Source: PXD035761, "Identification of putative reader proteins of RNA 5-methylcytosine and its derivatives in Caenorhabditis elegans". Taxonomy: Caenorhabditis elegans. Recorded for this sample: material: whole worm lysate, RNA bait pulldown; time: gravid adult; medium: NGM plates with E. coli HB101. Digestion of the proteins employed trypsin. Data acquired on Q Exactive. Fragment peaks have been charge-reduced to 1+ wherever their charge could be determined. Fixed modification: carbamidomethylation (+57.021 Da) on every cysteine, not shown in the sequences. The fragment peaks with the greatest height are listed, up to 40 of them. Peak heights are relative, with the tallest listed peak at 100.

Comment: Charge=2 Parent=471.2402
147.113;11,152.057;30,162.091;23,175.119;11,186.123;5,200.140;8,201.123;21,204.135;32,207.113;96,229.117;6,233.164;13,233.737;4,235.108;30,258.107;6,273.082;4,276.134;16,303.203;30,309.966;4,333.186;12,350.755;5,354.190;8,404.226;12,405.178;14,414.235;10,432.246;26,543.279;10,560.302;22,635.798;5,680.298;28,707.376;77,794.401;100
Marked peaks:
794.401: y7
207.113: a2
707.376: y6
204.135: y2
235.108: b2
303.203: y3
432.246: y4
560.302: y5
201.123: EV-CO internal
276.134: FQ internal
405.178: FQE internal
147.113: y1
543.279: y5-NH3
414.235: y4-H2O
354.190: y6(2+)
258.107: QE internal
229.117: EV internal
186.123: y2-H2O
Possible identities:
  FSFQEVGK (very strong)
Mods: none
Calculated mass: 940.4654 Da
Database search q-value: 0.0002
Taxon: Caenorhabditis elegans